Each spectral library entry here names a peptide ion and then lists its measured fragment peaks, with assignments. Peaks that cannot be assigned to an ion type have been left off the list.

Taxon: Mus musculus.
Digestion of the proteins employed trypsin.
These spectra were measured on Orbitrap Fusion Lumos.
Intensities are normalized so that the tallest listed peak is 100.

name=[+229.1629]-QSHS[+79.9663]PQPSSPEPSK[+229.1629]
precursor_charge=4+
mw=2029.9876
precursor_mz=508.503
M/Z  INTENSITY (%)  ion
157.097  6  int(PS-CO)
167.081  5  int(PS-H2O)
185.092  5  int(PS)
199.107  9  int(PE-CO)
226.118  8  int(PQ)
227.102  17  int(PE)
230.170  15  intact tag
280.683  52  y3++
326.174  7  b4-H3PO4++
374.700  4  b5-H3PO4++
375.162  8  b4++
376.275  34  y1
384.726  4  y5-H2O++
438.729  32  b6-H3PO4++
445.260  4  b2
445.296  4  y2-H2O
463.307  62  y2
487.718  75  b6++
498.219  5  int(PSSPE)
542.349  7  y3-H2O
560.360  100  y3
570.755  11  b8-H2O++
574.287  6  b9-H3PO4++
582.319  9  b3
614.271  28  b9-H2O++
651.340  33  b4-H3PO4
671.392  11  y4-H2O
687.335  4  b11-H3PO4++
876.451  12  b6-H3PO4
974.427  17  b6
//
How sure: firm

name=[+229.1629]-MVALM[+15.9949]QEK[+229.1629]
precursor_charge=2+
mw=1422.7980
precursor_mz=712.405
M/Z  INTENSITY (%)  ion
230.170  16  intact tag
333.216  4  a1
361.210  9  b1
376.275  7  y1
432.284  4  a2
460.279  7  b2
505.318  3  y2
531.316  8  b3
616.405  2  a4
633.376  4  y3
644.400  6  b4
680.406  100  prec-CH4SO++
703.399  1  prec-H2O++
716.414  6  y4-CH4SO
727.437  2  b5-CH4SO
780.412  1  y4
829.498  4  y5-CH4SO
855.495  2  b6-CH4SO
900.534  6  y6-CH4SO
964.532  2  y6
984.537  2  b7-CH4SO
999.602  5  y7-CH4SO
1048.534  1  b7
1063.601  1  y7
//
How sure: firm

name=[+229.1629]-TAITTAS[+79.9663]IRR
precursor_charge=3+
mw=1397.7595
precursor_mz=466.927
M/Z  INTENSITY (%)  ion
112.087  1  imm. R-NH3
175.119  6  y1
222.656  2  y3++
230.170  6  intact tag
257.166  1  y4-H3PO4++
292.685  2  y5-H3PO4++
331.218  4  b1
343.209  2  y6-H3PO4++
374.260  1  a2
393.733  3  y7-H3PO4++
402.255  19  b2
434.268  100  prec-H3PO4+++
485.793  2  y9-H3PO4++
487.344  2  a3
513.325  2  y4-H3PO4
515.339  14  b3
563.842  2  b9-H3PO4++
584.362  3  y5-H3PO4
598.376  4  b4-H2O
616.387  5  b4
685.410  4  y6-H3PO4
699.423  1  b5-H2O
717.434  1  b5
786.457  3  y7-H3PO4
//
How sure: firm